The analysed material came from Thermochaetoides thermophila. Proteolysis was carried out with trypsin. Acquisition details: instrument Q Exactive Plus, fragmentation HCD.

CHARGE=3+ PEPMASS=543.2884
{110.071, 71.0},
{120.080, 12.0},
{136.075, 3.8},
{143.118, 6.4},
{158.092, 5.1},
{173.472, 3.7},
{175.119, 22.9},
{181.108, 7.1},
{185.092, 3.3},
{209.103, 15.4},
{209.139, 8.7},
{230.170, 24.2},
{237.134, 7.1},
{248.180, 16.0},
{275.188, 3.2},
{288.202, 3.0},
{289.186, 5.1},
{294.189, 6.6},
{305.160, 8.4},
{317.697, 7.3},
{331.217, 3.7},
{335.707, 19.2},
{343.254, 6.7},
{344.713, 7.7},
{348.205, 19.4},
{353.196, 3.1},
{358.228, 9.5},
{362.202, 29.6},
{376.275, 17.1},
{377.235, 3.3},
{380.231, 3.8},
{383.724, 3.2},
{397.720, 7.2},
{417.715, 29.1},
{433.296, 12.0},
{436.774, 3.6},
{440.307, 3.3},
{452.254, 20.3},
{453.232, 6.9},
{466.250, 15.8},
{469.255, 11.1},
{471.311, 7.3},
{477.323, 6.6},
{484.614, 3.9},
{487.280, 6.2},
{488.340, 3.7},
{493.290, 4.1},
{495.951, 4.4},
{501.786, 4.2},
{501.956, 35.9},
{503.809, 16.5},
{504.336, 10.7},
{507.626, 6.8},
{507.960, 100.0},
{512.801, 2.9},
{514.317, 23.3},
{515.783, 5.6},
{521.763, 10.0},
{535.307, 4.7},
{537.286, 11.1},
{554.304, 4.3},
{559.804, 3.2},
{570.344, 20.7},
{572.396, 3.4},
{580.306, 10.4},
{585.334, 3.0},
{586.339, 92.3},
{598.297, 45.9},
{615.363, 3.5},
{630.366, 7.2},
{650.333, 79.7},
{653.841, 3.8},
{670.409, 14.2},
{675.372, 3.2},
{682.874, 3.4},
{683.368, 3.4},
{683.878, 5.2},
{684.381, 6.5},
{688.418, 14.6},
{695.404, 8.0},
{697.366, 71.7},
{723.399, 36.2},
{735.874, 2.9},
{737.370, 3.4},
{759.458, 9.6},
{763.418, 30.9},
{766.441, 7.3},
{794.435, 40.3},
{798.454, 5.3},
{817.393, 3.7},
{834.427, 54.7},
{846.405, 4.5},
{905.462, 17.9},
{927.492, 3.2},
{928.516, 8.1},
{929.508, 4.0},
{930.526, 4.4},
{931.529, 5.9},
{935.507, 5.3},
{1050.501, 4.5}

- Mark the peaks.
  y1 (175.119), y3 (469.255), y4 (598.297), y5 (697.366), y6 (834.427), y6^2 (417.715), y7 (905.462), y7^2 (453.232), y8^2 (521.763), b1 (358.228), b2 (471.311), b3 (586.339), b4 (723.399), b4^2 (362.202), b5 (794.435), b5^2 (397.720), b6^2 (466.250), b7^2 (515.783), b8^2 (580.306), b9^2 (653.841), y1-NH3 (158.092), y2-NH3 (305.160), y6-NH3 (817.393), b4-H2O^2 (353.196), a4 (695.404), a5 (766.441), prec-H2O^3 (537.286), int. HA-CO (181.108), int. HA (209.103), int. HV-CO (209.139), int. HV (237.134), Imm-H (110.071), Imm-F (120.080), intact tag (230.170)

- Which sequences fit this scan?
  [TMT6plex]-QLDHAHVEFFR
Chance of being right: 99%

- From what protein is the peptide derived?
  Phospho-2-dehydro-3-deoxyheptonate aldolase (CTHT_0058840, G0SCY7, Chaetomium thermophilum), residues 287 to 297.

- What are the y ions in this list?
  y1, y3, y4, y5, y6, y7 and y8.

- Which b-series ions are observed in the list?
  b1, b2, b3, b4, b5, b6, b7, b8 and b9.

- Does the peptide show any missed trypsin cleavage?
  It has none.